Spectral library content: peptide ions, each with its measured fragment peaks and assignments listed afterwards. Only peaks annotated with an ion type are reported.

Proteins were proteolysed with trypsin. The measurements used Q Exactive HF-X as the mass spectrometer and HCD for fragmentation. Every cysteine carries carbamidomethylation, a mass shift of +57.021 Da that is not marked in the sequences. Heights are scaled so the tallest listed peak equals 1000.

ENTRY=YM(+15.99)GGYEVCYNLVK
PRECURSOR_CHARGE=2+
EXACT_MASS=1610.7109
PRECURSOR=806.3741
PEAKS
129.10/229 (y1-H2O)
130.09/139 (y1-NH3)
136.08/1000 (imm Y)
147.11/349 (y1)
246.18/167 (y2)
247.11/247 (b2-CH4SO)
278.12/118 (int YN)
311.11/448 (b2)
359.27/109 (y3)
368.13/119 (b3)
425.15/130 (b4)
473.31/150 (y4)
636.38/156 (y5)
774.37/139 (parent-CH4SO^2)
796.41/352 (y6)
895.48/273 (y7)
1024.52/315 (y8)
1187.59/147 (y9)
1301.64/839 (y11)
Confidence: 99%

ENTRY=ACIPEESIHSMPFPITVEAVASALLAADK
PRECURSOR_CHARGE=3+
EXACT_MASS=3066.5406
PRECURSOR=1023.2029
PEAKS
183.15/98 (int IP-CO)
201.13/73 (int SI)
204.08/81 (a2)
211.15/70 (int IP)
232.08/1000 (b2)
262.14/70 (y2)
294.19/129 (int PIT-H2O)
312.20/91 (int PIT)
333.18/111 (y3)
345.16/250 (b3)
356.15/77 (int PEE)
404.22/204 (y4)
517.30/132 (y5)
540.31/70 (int PITVE)
630.39/110 (y6)
701.43/147 (y7)
788.46/317 (y8)
859.50/430 (y9)
958.57/284 (y10)
1029.61/275 (y11)
1158.65/324 (y12)
1255.56/115 (b11)
1358.77/162 (y14)
1362.22/217 (y26^2)
1499.69/164 (b13)
1568.91/72 (y16)
Confidence: 99%

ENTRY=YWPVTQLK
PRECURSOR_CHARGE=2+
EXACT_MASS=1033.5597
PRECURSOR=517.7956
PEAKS
129.10/313 (y1-H2O)
136.08/587 (imm Y)
147.12/274 (y1)
159.09/144 (imm W)
260.20/668 (y2)
322.16/498 (a2)
343.22/278 (y6^2)
350.15/203 (b2)
426.24/108 (int PVTQ)
489.31/240 (y4)
539.33/108 (int PVTQL)
685.43/1000 (y6)
Confidence: 95%